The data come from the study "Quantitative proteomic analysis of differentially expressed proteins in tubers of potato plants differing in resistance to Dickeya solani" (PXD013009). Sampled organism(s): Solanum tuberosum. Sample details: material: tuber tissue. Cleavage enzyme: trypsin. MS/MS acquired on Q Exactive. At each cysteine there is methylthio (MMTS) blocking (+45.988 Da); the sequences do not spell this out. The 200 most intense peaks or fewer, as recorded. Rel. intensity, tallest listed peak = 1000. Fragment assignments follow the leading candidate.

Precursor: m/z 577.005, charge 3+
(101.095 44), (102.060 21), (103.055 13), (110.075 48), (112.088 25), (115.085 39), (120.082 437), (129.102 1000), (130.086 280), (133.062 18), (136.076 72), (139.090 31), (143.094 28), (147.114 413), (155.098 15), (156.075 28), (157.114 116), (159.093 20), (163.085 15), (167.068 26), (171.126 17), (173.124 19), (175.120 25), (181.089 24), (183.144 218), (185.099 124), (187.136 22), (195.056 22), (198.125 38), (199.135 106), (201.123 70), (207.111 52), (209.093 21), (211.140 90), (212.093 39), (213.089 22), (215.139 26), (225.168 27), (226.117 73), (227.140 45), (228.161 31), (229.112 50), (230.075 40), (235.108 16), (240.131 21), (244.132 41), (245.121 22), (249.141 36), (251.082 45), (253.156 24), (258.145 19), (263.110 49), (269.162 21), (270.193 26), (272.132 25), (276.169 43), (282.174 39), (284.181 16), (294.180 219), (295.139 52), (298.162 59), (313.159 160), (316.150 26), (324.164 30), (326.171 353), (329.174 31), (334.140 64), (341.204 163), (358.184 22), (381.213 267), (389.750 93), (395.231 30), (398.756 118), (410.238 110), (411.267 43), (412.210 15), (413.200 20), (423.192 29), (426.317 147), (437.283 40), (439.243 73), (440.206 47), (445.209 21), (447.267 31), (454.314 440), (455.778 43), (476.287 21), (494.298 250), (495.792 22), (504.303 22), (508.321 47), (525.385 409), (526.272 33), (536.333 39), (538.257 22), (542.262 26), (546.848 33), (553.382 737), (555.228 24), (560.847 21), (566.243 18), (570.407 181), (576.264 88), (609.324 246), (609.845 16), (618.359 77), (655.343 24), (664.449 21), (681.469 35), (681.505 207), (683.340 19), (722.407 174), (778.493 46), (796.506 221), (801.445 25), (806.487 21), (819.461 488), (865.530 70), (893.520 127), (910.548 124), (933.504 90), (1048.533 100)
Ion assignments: 112.088 = immonium R-NH3 | 120.082 = immonium F | 129.102 = y1-H2O | 130.086 = y1-NH3 | 147.114 = y1 | 201.123 = int IS | 207.111 = int SF-CO | 230.075 = int DN | 235.108 = int SF | 244.132 = int KD | 270.193 = b2 | 276.169 = y2-H2O | 294.180 = y2 | 316.150 = int DIS | 326.171 = int PLD | 381.213 = y3 | 389.750 = b7-H2O++ | 398.756 = b7++ | 410.238 = y7++ | 426.317 = a4 | 437.283 = b4-NH3 | 447.267 = b8-NH3++ | 454.314 = b4 | 455.778 = b8++ | 476.287 = y4-H2O | 494.298 = y4 | 495.792 = b9-NH3++ | 504.303 = b9++ | 525.385 = a5 | 553.382 = b5 | 560.847 = b10++ | 609.324 = y5 | 609.845 = b11-NH3++ | 618.359 = b11++ | 664.449 = b6-NH3 | 722.407 = y6 | 778.493 = b7-H2O | 796.506 = b7 | 801.445 = y7-H2O | 819.461 = y7 | 893.520 = b8-NH3 | 910.548 = b8 | 933.504 = y8 | 1048.533 = y9
Candidates:
- RLALVKDNPLDISFK	0.99
Mods: none
Chemical formula: C79H133N21O22
Calculated mass: 1727.9934 Da
Cleavages seen: 12 of 14
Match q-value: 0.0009
Order not shown by the fragments: R1-L2, A3-L4